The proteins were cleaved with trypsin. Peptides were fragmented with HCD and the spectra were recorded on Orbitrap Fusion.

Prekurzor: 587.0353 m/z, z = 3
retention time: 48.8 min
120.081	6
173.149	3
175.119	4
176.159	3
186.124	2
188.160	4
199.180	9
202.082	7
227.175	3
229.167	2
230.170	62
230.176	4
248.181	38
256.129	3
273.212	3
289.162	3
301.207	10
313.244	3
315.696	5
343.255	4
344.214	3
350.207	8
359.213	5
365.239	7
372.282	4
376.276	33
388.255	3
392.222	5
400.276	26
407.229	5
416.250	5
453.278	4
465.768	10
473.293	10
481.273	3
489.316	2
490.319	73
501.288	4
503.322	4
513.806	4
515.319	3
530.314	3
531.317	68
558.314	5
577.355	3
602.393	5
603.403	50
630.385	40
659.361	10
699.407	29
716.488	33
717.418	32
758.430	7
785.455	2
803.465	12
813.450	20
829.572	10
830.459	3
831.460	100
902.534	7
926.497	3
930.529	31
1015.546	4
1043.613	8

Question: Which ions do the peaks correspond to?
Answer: y(1) at 376.276; y(2) at 490.319; y(3) at 603.403; y(4) at 716.488; y(5) at 829.572; b(1) at 301.207; b(2) at 400.276; b(3) at 531.317; b(4) at 630.385; b(5) at 717.418; b(6) at 831.460; b(7) at 930.529; b(8) at 1043.613; y(2)-NH3 at 473.293; b(5)-H2O at 699.407; b(6)-H2O at 813.450; a(1) at 273.212; a(2) at 372.282; a(3) at 503.322; a(4) at 602.393; a(6) at 803.465; a(7) at 902.534; int LL-CO at 199.180; int SN at 202.082; int LL at 227.175; tag ion at 230.170

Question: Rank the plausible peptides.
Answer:
1. [+229.1629]-AVMVSNVLLINK[+229.1629] (high)

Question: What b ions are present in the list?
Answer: b1, b2, b3, b4, b5, b6, b7 and b8.

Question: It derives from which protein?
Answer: Guanine deaminase (Gda, Q9WTT6), residues 346 to 357.

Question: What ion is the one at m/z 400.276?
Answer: The ion b(2) accounts for m/z 400.276: the first 2 residues (AV), charge 1+.

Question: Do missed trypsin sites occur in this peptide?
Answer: There are none.